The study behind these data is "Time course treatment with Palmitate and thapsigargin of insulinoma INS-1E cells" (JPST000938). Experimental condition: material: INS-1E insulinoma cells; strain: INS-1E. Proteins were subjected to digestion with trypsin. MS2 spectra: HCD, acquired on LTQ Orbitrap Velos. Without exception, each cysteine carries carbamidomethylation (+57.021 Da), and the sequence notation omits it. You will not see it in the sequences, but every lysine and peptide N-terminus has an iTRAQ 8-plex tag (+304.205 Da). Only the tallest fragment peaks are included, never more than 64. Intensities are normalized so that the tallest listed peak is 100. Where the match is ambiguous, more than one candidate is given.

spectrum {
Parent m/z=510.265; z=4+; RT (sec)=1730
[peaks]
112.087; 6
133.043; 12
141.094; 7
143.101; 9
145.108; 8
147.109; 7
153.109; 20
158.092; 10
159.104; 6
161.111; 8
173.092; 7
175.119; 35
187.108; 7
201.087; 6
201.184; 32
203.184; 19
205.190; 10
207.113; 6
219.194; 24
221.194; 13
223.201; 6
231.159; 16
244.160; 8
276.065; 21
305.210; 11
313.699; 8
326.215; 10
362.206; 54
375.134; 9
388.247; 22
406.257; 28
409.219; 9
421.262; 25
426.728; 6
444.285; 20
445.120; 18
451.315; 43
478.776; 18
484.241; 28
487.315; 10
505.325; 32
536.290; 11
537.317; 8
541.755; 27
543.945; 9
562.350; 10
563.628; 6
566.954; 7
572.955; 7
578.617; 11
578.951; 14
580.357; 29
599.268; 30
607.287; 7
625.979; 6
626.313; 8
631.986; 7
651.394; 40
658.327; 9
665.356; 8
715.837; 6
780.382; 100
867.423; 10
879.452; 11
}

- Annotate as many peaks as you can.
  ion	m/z
y1 +R	175.119
y3 +SF	409.219
y4²⁺ +K	421.262
y5²⁺ +D	478.776
y6²⁺ +D	536.290
y8²⁺ +ED	658.327
y9²⁺ +D	715.837
b1²⁺ +R	231.159
b3²⁺ +FD	362.206
b4²⁺ +E	426.728
b5²⁺ +D	484.241
b6²⁺ +D	541.755
b7²⁺ +D	599.268
b8³⁺ +K	543.945
b9³⁺ +S	572.955
y1-NH3	158.092
imm(R-NH3)	112.087
tag ion	305.210

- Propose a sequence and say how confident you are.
  RFDEDDDKSFR, 99%